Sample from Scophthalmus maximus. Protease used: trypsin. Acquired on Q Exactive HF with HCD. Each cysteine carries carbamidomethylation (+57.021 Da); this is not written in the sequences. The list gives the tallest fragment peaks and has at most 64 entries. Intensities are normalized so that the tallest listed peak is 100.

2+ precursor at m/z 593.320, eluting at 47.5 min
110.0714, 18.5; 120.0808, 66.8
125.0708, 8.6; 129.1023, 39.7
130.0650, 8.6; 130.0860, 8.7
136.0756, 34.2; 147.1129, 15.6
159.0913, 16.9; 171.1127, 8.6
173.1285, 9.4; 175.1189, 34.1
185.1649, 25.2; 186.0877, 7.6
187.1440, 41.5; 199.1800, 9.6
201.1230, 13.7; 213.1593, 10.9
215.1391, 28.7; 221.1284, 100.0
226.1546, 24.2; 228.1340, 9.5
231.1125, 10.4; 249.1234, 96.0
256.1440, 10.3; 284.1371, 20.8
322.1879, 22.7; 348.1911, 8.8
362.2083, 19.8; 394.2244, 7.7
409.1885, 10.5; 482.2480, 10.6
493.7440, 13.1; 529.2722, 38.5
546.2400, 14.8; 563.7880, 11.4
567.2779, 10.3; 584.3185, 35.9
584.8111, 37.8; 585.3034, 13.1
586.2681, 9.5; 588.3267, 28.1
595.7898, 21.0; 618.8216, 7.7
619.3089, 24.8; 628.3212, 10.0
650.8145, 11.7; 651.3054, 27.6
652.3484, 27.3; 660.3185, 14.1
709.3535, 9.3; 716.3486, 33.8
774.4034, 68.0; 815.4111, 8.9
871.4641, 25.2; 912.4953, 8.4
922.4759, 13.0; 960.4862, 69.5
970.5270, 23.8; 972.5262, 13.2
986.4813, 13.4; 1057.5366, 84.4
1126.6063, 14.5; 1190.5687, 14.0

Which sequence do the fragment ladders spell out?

A precursor at m/z 593.320 with charge 2+ means a neutral mass of 1184.625 Da.

Reading from the C-terminal end, the y series starts at water plus a proton (19.018):
y1 175.1189: +156.1011 = R
y(n) 588.3267: +413.2078 = an unread stretch
y(n) 774.4034: +186.0767 = W
y(n) 960.4862: +186.0828 = W
y(n) 1057.5366: +97.0504 = P
Gap between the last y ion and the whole peptide (MH+): 128.10 = K

Partial sequence: KPWW{413.2078}R.

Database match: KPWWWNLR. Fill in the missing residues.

- WNL: calculated 413.206, observed 413.2078
Whole peptide: calculated 1184.624 Da, measured 1184.625.

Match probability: 99%
Marked peaks: Imm-W = 159.0913 | y1 = 175.1189 | b2 = 226.1546 | b3-H2O = 394.2244 | y7++ = 529.2722 | prec-H2O++ = 584.3185 | prec-NH3++ = 584.8111 | y4 = 588.3267 | y5 = 774.4034 | y6 = 960.4862 | y7 = 1057.5366